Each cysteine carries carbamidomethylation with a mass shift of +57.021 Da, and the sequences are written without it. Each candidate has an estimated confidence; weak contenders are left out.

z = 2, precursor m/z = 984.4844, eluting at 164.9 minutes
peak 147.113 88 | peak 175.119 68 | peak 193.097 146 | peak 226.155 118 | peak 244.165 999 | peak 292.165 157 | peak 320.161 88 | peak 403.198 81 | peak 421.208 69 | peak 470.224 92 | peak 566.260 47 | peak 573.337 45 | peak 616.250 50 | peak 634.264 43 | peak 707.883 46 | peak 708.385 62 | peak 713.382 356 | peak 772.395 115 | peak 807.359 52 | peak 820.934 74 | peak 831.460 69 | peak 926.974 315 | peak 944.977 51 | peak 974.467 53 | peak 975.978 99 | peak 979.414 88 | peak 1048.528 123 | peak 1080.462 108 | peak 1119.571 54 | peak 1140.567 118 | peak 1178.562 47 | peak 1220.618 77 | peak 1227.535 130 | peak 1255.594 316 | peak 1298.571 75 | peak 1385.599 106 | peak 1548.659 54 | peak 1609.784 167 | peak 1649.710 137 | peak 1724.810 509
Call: DPDAVELRPFDPSGLDPK, good
Intensity explained: 59%; Cleavages seen: 7 of 17; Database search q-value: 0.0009; Observed mass: 1966.954 Da
Identified fragments: 244.165 y2, 1724.810 b16, 713.382 y7, 1255.594 b11, 926.974 y17 2+, 1609.784 b15, 226.155 y2-H2O, 1140.567 b10, 975.978 precursor-NH3 2+, 470.224 internal-PSGLD, 147.113 y1, 820.934 y15 2+

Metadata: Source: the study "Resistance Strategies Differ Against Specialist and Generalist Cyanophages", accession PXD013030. Sample conditions: organism: Synechococcus; treatment: uninfected. Peptides were produced with trypsin as the protease. Acquisition details: instrument Q Exactive, fragmentation HCD.